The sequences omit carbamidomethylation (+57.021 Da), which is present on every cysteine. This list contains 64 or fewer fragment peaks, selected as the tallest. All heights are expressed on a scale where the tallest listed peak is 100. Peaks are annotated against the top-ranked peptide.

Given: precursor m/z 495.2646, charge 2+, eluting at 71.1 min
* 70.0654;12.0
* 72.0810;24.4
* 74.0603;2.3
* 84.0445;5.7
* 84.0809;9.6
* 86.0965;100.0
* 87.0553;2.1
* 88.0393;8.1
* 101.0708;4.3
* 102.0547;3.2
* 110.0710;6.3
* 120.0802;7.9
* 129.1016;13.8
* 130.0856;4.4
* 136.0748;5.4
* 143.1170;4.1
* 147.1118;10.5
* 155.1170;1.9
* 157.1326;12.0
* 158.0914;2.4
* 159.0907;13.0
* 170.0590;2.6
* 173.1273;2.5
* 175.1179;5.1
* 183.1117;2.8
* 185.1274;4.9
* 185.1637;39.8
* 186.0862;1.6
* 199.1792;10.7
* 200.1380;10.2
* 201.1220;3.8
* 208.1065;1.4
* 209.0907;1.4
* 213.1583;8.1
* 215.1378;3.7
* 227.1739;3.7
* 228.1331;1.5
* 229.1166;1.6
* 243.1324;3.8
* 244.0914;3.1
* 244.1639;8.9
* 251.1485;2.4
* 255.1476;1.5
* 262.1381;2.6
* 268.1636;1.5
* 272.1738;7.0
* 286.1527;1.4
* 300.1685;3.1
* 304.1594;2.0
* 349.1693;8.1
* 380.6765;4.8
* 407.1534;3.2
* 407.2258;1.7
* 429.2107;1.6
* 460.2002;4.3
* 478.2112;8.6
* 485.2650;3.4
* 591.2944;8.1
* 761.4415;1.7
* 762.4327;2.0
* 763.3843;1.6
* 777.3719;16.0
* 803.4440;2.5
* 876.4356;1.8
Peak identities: 72.0810 -> imm(V), 84.0445 -> imm(E-H2O), 84.0809 -> imm(K-NH3), 86.0965 -> imm(L/I), 88.0393 -> imm(D), 102.0547 -> imm(E), 129.1016 -> y1-H2O, 130.0856 -> y1-NH3, 147.1118 -> y1, 159.0907 -> imm(W), 185.1637 -> a2, 213.1583 -> b2, 215.1378 -> int. IE-CO, 243.1324 -> int. IE, 262.1381 -> y2, 272.1738 -> int. WI-CO, 286.1527 -> int. VW, 300.1685 -> int. WI, 349.1693 -> y3, 380.6765 -> y6-NH3++, 429.2107 -> int. WIE, 460.2002 -> y4-H2O, 478.2112 -> y4, 591.2944 -> y5, 777.3719 -> y6, 876.4356 -> y7
Match: LVWIESDK, 0.90
Mods: none
Matched intensity: 68%
Cleavages seen: 7 of 7
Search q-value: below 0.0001
Source protein: Copper transport protein ATOX1 (atox1, A0A671UN65)
Location: 49-56
Species: Sparus aurata
Observed mass: 988.515 Da
Residues whose order the peaks leave open: none

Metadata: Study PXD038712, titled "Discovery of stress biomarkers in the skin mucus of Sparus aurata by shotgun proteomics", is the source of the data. Sampled organism(s): Sparus aurata. Recorded for this sample: material: skin mucus; treatment: hypoxia. The enzyme used for digestion was trypsin. The measurements were made on Q Exactive.